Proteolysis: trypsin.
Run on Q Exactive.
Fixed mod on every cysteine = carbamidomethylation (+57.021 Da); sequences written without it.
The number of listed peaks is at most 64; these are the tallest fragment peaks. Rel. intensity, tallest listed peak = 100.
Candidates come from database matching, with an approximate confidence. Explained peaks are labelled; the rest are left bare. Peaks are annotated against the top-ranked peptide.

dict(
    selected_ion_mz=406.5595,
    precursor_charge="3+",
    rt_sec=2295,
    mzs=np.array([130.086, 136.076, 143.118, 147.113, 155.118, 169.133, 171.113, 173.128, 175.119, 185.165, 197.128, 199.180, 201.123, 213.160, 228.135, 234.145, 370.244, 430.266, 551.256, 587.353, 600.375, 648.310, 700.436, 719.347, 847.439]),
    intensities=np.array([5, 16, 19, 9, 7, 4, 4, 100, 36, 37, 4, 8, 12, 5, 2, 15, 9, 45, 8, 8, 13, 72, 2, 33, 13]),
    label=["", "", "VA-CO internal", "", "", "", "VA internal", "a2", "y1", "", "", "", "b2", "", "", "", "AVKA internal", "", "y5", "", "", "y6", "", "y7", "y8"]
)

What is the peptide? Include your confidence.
{"TVAVKAPGFGDR": 0.99}